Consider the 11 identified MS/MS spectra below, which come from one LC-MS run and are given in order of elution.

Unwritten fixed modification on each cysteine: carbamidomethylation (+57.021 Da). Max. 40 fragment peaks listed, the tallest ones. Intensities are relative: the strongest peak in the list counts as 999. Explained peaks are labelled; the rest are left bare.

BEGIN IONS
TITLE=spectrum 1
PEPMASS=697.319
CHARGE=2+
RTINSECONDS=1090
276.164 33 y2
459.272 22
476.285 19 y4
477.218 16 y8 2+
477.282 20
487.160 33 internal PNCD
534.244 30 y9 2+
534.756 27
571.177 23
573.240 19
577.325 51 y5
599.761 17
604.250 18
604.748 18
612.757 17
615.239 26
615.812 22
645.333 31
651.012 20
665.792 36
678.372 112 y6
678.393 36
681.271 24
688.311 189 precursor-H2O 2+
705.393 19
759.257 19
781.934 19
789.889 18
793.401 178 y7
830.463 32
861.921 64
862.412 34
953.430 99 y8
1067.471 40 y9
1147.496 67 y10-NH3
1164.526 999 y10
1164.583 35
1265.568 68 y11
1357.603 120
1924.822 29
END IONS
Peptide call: QTPNCDTTSLTR (0.99)
Theoretical neutral mass: 1392.6303 Da

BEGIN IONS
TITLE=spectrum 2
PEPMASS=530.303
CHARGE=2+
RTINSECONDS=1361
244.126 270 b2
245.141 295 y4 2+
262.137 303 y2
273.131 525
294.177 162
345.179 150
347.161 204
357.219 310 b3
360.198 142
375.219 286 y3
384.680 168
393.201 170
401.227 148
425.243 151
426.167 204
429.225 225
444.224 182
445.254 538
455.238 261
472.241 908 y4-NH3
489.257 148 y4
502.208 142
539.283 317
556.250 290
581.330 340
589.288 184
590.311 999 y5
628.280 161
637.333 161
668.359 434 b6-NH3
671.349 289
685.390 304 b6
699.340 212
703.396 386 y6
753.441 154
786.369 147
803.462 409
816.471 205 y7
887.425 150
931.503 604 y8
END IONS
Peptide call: KDIITNLDK (0.99)
Theoretical neutral mass: 1058.5972 Da

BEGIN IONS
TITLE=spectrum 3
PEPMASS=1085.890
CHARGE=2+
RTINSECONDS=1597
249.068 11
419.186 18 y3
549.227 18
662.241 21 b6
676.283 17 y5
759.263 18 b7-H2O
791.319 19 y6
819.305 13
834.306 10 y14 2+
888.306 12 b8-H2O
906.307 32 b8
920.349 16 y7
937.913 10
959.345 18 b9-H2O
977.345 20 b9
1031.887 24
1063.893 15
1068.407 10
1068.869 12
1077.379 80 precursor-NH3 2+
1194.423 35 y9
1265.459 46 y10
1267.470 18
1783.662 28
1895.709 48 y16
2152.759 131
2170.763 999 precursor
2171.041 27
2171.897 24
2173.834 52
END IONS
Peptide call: DCLDGTDEANCEDQEEDR (0.99)
Theoretical neutral mass: 2169.7699 Da

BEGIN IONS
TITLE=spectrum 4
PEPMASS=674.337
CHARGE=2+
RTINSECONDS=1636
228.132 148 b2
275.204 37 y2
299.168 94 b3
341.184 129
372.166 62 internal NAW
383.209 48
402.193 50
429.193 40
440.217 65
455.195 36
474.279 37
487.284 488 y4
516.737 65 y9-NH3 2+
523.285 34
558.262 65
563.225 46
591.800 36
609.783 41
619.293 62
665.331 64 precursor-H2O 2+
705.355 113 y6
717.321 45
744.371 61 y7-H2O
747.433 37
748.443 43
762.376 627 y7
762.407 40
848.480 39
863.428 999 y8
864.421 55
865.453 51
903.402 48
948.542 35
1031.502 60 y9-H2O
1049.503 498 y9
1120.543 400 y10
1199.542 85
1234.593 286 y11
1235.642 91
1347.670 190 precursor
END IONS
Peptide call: INAWTGSMPDKK (0.99)
Theoretical neutral mass: 1346.6653 Da

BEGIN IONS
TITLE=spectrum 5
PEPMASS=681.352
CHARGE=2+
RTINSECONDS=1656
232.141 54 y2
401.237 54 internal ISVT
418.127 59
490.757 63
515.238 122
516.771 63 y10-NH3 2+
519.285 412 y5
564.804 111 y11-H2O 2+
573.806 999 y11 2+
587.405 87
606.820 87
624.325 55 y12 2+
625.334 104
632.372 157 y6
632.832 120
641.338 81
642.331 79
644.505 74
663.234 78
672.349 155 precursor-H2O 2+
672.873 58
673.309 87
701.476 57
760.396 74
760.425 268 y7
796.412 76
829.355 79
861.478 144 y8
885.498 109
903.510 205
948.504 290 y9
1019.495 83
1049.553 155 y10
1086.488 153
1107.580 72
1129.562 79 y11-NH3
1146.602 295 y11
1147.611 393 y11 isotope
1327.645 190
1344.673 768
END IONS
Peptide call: NTPTSTQISVTGR (0.99)
Theoretical neutral mass: 1360.6947 Da

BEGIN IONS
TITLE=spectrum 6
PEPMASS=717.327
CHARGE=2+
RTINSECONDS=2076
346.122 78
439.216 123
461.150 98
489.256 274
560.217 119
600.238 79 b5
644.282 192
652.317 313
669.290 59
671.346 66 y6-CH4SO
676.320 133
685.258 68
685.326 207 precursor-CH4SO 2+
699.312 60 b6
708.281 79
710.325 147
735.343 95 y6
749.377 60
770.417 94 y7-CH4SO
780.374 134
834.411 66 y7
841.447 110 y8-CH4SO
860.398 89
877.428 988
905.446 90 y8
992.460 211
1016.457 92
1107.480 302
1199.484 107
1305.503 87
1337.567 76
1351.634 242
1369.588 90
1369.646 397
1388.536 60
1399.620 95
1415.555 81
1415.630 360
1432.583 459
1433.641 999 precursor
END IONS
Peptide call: EFDHAVNDALM(ox)R (0.90)
Theoretical neutral mass: 1432.6405 Da

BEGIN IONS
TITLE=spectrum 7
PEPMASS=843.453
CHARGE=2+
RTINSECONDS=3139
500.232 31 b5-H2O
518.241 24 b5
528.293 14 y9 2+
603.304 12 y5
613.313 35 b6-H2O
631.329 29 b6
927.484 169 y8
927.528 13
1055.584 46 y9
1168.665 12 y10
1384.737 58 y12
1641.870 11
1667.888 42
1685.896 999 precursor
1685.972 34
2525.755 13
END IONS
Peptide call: TSISELKPQVEDLAR (0.90)
Theoretical neutral mass: 1684.8996 Da

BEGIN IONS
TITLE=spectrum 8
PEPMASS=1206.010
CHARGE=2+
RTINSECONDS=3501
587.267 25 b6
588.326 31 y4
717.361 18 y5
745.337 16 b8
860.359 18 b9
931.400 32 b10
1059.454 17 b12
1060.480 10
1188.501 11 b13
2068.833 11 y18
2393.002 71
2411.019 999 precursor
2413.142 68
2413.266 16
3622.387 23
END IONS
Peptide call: TAAVDESADAGAEM(ox)TEEEWNLR (0.90)
Theoretical neutral mass: 2410.0231 Da

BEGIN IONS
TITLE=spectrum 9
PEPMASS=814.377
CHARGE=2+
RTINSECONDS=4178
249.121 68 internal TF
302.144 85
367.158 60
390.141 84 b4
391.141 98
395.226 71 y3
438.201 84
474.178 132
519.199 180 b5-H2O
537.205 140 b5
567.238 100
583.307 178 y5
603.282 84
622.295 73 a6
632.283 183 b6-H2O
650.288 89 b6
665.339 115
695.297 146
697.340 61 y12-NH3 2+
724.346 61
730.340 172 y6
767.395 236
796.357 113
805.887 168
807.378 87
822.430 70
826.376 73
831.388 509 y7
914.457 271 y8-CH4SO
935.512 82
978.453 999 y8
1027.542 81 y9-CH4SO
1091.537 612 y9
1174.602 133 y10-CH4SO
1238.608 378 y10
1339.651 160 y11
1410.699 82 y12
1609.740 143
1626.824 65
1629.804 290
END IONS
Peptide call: GCATFIFTM(ox)STFTK (0.99)
Theoretical neutral mass: 1626.7422 Da

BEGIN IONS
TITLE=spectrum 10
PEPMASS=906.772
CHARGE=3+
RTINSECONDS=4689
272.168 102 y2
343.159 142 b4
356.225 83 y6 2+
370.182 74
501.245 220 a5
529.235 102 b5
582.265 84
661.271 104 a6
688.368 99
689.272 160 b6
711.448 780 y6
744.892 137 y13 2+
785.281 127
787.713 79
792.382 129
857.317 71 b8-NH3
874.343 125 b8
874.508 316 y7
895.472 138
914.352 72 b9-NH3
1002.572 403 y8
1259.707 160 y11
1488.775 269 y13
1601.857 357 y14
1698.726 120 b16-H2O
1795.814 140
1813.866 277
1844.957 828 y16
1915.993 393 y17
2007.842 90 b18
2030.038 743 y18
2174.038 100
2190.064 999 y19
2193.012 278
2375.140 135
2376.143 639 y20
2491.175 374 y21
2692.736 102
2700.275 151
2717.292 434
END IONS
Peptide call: GGLDWCNAGWLNDGTVQYPITKPR (0.99)
Theoretical neutral mass: 2717.3020 Da

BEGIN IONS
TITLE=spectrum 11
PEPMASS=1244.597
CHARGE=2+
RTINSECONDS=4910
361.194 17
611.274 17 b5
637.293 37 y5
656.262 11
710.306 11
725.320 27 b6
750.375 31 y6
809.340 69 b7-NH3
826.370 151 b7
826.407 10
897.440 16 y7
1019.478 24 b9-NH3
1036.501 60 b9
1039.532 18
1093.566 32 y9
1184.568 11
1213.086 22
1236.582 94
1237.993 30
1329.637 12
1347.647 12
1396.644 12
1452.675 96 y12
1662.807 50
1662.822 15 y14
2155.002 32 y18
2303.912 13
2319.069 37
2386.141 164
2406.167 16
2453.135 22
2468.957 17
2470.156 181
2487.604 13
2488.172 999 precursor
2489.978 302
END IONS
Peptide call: AVYYNNTPIPDM(ox)PVFLFEGER (0.90)
Theoretical neutral mass: 2487.1780 Da

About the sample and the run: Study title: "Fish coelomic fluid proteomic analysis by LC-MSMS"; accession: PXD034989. Proteins were cut into peptides with trypsin. Measurements were performed with timsTOF Pro as the instrument.